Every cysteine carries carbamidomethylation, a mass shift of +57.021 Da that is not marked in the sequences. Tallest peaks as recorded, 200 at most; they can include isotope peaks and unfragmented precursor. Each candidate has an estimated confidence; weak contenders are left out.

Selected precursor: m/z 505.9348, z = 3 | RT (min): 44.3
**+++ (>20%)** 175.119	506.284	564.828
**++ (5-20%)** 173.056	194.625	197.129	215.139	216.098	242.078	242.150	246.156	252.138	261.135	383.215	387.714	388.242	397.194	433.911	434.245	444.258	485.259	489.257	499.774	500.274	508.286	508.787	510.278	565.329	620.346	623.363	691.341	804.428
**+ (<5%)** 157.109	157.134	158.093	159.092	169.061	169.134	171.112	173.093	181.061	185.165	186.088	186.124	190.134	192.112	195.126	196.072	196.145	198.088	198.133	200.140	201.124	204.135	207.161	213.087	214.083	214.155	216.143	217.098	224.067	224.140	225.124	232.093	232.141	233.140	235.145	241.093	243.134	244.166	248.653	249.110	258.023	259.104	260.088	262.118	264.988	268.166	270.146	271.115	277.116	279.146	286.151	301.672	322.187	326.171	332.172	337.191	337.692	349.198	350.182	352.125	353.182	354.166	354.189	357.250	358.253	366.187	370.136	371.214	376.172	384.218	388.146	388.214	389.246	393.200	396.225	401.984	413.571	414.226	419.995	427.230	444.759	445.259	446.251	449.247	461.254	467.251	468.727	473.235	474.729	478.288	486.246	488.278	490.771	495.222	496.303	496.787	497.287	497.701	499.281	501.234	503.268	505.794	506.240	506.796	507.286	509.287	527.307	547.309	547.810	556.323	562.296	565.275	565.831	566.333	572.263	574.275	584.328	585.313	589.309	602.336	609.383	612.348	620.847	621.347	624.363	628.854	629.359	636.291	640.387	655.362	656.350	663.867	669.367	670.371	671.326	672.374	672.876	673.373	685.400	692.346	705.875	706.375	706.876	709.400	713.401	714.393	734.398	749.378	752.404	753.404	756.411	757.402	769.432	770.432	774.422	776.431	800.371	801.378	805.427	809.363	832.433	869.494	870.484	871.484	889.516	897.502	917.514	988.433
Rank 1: DGSQLQLTAVDGRR (confidence 99%)
Modifications: none
Chemical formula: C61H106N22O23
Monoisotopic mass: 1514.7801 Da
Error: +1.6 ppm
Cleavages seen: 11 of 13
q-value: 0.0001
Residues the ladder does not order: D1-G2, G12-R13
Peak annotations: y1 (175.119) | y10 2+ (564.828) | y9 2+ (508.286) | internal LT-H2O (197.129) | y8 2+ (444.258) | y10 2+ isotope (565.329) | internal LT (215.139) | b2 (173.056) | y4-H2O (485.259) | y4 2+ (252.138) | y9-NH3 2+ (499.774) | y3 (388.242) | y11-NH3 2+ (620.346) | y3 2+ (194.625) | y9 2+ isotope (508.787) | internal QL (242.150) | y7 2+ (387.714) | y9-NH3 2+ isotope (500.274) | internal SQ (216.098) | b3-H2O (242.078) | y8 2+ isotope (444.759) | y11-NH3 2+ isotope (620.847) | y11 2+ (628.854) | internal QL-CO (214.155) | y9-H2O 2+ (499.281) | y4-H2O 2+ (243.134) | b3 (260.088) | y1-NH3 (158.093) | y7-H2O (756.411) | b4-H2O (370.136) | y7-NH3 (757.402) | y4 (503.268) | y11 2+ isotope (629.359) | y4-NH3 (486.246) | y10 2+ 2nd isotope (565.831) | y6 2+ (337.191) | y12 2+ isotope (672.876) | y12 2+ (672.374) | y8-H2O (869.494) | y8-NH3 (870.484) | internal SQ-H2O (198.088) | y6-NH3 (656.350) | a3 (232.093) | y12-NH3 2+ (663.867) | y5-NH3 (585.313) | y6-H2O (655.362) | y3 2+ isotope (195.126) | y8-NH3 isotope (871.484) | y8 2+ 2nd isotope (445.259) | y5 (602.336) | y7 2+ isotope (388.214) | internal LT isotope (216.143) | y5 2+ (301.672) | b4 (388.146) | y12 2+ 2nd isotope (673.373) | internal LT-H2O isotope (198.133) | y6 2+ isotope (337.692) | y7 (774.422) | internal TA (173.093) | y3 isotope (389.246) | y10 2+ 3rd isotope (566.333) | y9 2+ 2nd isotope (509.287) | internal AV (171.112) | y11-NH3 2+ 2nd isotope (621.347) | b5 (501.234) | y3-NH3 (371.214) | y5-H2O (584.328) | a5 (473.235) | y1-H2O (157.109)

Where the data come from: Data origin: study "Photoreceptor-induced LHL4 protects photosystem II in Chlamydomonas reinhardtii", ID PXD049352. This one is from Chlamydomonas reinhardtii. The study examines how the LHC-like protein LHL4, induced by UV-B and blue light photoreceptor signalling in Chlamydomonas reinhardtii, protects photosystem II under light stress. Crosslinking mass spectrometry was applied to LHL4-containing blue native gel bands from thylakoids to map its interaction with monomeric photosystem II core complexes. Peptides were generated by digestion with trypsin. Instrument | Orbitrap Exploris 480.